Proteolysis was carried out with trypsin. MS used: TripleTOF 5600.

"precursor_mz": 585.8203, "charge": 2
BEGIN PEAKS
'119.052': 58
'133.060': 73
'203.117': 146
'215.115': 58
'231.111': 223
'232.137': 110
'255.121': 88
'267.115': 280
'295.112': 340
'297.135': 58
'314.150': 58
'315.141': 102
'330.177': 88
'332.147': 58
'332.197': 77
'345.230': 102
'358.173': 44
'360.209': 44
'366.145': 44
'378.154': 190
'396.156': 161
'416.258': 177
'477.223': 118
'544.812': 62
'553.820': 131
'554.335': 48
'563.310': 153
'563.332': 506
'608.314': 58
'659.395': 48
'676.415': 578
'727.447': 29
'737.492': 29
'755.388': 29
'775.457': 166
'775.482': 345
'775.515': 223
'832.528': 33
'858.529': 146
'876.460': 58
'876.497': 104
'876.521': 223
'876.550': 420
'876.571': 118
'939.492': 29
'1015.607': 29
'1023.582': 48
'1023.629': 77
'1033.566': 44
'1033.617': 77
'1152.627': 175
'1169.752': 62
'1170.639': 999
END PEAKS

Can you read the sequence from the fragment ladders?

Precursor neutral mass is 1169.626 Da (m/z 585.8203, charge state 2+).

From the C-terminus, the y series, with water plus one proton (19.018) as its origin:
y2 232.137: +213.119 = perhaps G + R, or N + V (order unknown)
y3 345.230: +113.093 = L/I
y4 416.258: +71.028 = A
y5 563.332: +147.074 = F
y6 676.415: +113.083 = L/I
y7 775.482: +99.067 = V
y8 876.521: +101.039 = T
y9 1023.582: +147.061 = F
Whole peptide (MH+) minus the last y ion: 147.05 = M(+15.99)

For the b series, read from the N-terminus and start from a proton (1.007):
b2 295.112: +294.105 = perhaps F + M(+15.99), or M + Y (order unknown)
b3 396.156: +101.044 = T
b5 608.314: +212.158 = perhaps L/I + V (order unknown)
b6 755.388: +147.074 = F
b8 939.492: +184.104 = perhaps A + L/I, or P + S (order unknown)
Remainder from the last b ion to MH+ minus water: 213.13 = perhaps G + R, or N + V (order unknown)

These steps get as far as M(+15.99)FTVLFAL[gap 213.119], leaving the gaps open. Each L may be isoleucine.

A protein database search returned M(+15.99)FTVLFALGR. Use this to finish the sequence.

213.119: GR, 213.123 by calculation
Its calculated mass is 1169.627 Da, and the precursor gives 1169.626.

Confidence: 99%
Fragment matches:
m/z 232.137: y2
m/z 345.230: y3
m/z 416.258: y4
m/z 563.332: y5
m/z 676.415: y6
m/z 775.482: y7
m/z 876.521: y8
m/z 1023.582: y9
m/z 295.112: b2
m/z 396.156: b3
m/z 608.314: b5
m/z 755.388: b6
m/z 939.492: b8
m/z 215.115: y2-NH3
m/z 659.395: y6-NH3
m/z 858.529: y8-H2O
m/z 231.111: b2-CH4SO
m/z 378.154: b3-H2O
m/z 477.223: b4-H2O
m/z 267.115: a2
m/z 553.820: precursor-CH4SO^2
m/z 1170.639: precursor
m/z 332.197: int(LFA)